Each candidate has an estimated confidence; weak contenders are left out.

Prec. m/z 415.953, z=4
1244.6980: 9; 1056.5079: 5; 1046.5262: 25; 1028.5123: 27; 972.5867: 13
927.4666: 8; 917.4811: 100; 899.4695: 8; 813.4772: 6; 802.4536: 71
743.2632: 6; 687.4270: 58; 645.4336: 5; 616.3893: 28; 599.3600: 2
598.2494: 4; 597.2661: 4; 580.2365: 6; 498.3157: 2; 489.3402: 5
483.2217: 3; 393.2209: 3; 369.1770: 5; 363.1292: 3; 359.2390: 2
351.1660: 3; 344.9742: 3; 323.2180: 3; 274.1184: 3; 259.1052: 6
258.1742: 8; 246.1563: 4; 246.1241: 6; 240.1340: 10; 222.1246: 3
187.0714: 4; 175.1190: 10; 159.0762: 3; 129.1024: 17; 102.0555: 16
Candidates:
1) EKENNEDDATRLAR	near certain
Modified residues: none
Calculated mass: 1659.7812 Da
Protein: Tail-specific protease (prc, P23865)
Position in protein: 613-626
Organism: Escherichia coli
Ion assignments: 917.4811 y8 | 802.4536 y7 | 687.4270 y6 | 616.3893 y5 | 1028.5123 y9-H2O | 1046.5262 y9 | 102.0555 a1 | 175.1190 y1 | 240.1340 b2-H2O | 258.1742 y4 2+ | 899.4695 y8-H2O | 369.1770 b3-H2O | 187.0714 int. DA | 246.1563 y2 | 598.2494 b5-NH3 | 597.2661 b5-H2O | 483.2217 b4-H2O | 159.0762 int. DA-CO | 393.2209 y7-NH3 2+ | 359.2390 y3 | 599.3600 y5-NH3 | 498.3157 y4-NH3

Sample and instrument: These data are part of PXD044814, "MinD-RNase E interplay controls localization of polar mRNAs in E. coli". Source species: Escherichia coli. Recorded for this sample: strain: chi1488 (minicell-producing); material: minicells (cell poles); extract: anti-GFP pull-down of MS2-GFP-bound RNA, on-bead tryptic digest. The proteins underwent trypsin digestion. Instrument = Q Exactive Plus. The software merged each recognised isotope cluster into one peak at charge 1.